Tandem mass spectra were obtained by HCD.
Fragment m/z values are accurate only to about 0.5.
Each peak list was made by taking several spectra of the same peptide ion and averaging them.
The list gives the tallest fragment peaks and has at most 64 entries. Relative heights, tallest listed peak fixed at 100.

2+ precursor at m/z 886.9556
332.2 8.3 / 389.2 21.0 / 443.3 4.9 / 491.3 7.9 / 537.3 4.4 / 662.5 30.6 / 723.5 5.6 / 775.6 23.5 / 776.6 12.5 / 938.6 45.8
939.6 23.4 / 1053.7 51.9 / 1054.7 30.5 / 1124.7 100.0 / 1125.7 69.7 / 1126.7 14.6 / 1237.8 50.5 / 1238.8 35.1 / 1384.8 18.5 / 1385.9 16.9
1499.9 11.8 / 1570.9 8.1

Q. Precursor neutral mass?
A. 1771.897 Da, which is the difference m/z − 1.00728 multiplied by 2.

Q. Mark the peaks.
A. 389.2 b4+, 662.5 y6+, 775.6 y7+, 776.6 y7+ isotope, 938.6 y8+, 939.6 y8+ isotope, 1053.7 y9+, 1054.7 y9+ isotope, 1124.7 y10+, 1125.7 y10+ isotope, 1237.8 y11+, 1238.8 y11+ isotope, 1384.8 y12+, 1385.9 y12+ isotope, 1499.9 y13+, 1570.9 y14+

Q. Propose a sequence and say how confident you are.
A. {"MAADFLADYIFLAVGR": "99%"}